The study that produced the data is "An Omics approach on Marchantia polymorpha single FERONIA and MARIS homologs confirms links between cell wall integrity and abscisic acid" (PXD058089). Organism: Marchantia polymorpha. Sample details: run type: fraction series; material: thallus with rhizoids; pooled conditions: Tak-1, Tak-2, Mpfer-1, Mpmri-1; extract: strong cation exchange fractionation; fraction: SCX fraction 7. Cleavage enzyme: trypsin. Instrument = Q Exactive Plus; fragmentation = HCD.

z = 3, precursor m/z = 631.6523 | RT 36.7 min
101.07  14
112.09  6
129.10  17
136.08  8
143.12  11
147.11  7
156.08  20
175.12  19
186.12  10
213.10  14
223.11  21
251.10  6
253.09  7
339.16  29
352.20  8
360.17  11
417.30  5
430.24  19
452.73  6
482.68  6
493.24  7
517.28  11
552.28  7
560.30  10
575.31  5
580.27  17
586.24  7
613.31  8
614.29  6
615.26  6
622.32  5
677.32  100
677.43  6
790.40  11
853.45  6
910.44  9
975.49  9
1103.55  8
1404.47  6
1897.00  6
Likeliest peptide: SYGKPVSQGAQLPSSGSSR
Probability: 90%
Chemical formula: C79H129N25O29
Calculated monoisotopic mass: 1891.9388 Da
Precursor error: -2.0 ppm
Share of listed intensity explained: 56%
Bonds covered: 8 of 18
Measured neutral mass: 1891.935 Da
Fragment matches: 677.32 (y7); 339.16 (y7²⁺); 223.11 (a2); 175.12 (y1); 580.27 (y6); 101.07 (immonium Q); 790.40 (y8); 186.12 (internal GK); 975.49 (b10); 1103.55 (b11); 136.08 (immonium Y); 552.28 (b11²⁺); 493.24 (y5); 251.10 (b2); 112.09 (immonium R-NH3); 452.73 (b9²⁺)